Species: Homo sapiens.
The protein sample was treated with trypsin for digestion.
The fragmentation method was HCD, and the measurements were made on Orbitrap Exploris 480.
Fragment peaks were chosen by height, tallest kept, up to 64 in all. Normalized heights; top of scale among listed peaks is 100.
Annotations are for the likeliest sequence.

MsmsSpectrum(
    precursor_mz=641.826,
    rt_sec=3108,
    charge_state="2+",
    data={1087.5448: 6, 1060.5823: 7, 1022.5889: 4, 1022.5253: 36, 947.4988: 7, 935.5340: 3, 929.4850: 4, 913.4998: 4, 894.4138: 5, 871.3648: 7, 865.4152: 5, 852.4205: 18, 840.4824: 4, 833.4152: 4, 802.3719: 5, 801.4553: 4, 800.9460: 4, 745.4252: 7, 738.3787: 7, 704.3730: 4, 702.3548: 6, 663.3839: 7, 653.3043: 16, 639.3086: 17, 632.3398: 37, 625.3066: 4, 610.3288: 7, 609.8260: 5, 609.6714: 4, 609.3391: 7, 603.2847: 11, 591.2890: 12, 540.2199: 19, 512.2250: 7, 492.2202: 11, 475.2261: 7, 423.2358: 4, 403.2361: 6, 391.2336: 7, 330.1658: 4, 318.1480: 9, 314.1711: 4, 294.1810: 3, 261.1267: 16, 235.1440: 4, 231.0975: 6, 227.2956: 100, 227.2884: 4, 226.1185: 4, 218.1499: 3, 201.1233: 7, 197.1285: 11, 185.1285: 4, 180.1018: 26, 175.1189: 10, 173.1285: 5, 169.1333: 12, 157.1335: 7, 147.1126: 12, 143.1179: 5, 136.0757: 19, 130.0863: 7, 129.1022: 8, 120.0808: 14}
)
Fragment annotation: 120.0808 -> immonium F, 175.1189 -> y1+, 197.1285 -> b2-CH4SO+, 261.1267 -> b2+, 318.1480 -> b3+, 423.2358 -> y3+, 609.8260 -> p-CH4SO++, 610.3288 -> p-CH4SO++ isotope, 639.3086 -> y5+, 738.3787 -> y6+, 852.4205 -> y7+, 947.4988 -> y8-H2O+, 1022.5253 -> y9+
Ranked matches:
1. LM[+15.9949]GINVTDFTR [99%]
Formula: C55H91N15O18S
Protein match: Myosin-11 (MYH11, P35749)
Residues: 384-394
Measured neutral mass: 1281.637 Da
Specificity: one end was not made by the enzyme
Order not fixed by the main ion series: L1-M2, T7-D8, F9-T10